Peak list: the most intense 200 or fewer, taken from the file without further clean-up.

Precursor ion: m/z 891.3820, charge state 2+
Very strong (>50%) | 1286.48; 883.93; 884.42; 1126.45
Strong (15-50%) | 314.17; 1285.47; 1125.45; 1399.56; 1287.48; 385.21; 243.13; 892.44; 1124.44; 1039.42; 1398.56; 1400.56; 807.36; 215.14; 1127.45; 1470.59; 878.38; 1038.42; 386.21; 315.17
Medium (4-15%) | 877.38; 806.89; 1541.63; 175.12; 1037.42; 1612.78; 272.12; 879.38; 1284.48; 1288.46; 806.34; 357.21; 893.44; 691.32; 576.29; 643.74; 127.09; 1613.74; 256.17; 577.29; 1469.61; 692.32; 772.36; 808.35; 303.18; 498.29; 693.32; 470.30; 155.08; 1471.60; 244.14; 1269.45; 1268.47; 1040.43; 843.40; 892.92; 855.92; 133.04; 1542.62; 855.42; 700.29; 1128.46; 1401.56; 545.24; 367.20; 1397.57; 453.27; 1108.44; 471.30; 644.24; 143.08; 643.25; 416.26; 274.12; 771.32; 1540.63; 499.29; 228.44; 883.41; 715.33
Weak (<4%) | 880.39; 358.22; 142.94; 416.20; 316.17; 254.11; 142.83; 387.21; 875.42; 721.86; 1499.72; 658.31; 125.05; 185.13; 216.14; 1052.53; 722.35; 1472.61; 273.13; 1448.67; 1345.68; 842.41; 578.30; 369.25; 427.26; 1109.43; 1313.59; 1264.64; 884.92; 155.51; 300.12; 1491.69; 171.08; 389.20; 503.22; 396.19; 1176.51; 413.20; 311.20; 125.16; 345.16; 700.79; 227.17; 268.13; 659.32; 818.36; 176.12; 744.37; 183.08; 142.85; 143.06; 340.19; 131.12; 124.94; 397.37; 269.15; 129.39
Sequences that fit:
#1 LEAALC[Carbamidomethyl]SC[Carbamidomethyl]ADDC[Carbamidomethyl]LQR - 99%
Modifications: carbamidomethylation on C6, carbamidomethylation on C8 and carbamidomethylation on C12
Calculated mass: 1780.7542 Da
Mass error: -2.7 ppm
Cleavages seen: 13 of 14
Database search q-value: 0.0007
Measured neutral mass: 1780.749 Da
Stretches of unproven order: L1-E2
Matched peaks: 175.12: y1; 303.18: y2; 416.26: y3; 576.29: y4; 691.32: y5; 806.34: y6; 877.38: y7; 1037.42: y8; 1124.44: y9; 1284.48: y10; 1397.57: y11; 243.13: b2; 314.17: b3; 385.21: b4; 498.29: b5; 658.31: b6; 367.20: b4-H2O; 215.14: a2; 357.21: a4; 470.30: a5; 254.11: internal-EAA-H2O; 256.17: internal-AAL; 272.12: internal-EAA; 416.20: internal-AALC[Carbamidomethyl]; 133.04: immonium C(cam); 176.12: y1 iso1; 216.14: a2 iso1; 244.14: b2 iso1; 273.13: internal-EAA iso1; 315.17: b3 iso1; 358.22: a4 iso1; 386.21: b4 iso1; 471.30: a5 iso1; 499.29: b5 iso1; 659.32: b6 iso1; 692.32: y5 iso1; 878.38: y7 iso1; 1038.42: y8 iso1

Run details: Sample source (organism): Rattus norvegicus. Sample conditions: material: decellularized polycaprolactone fiber reinforced biotube. Digested with trypsin. Instrument: Orbitrap Fusion; fragmentation: HCD.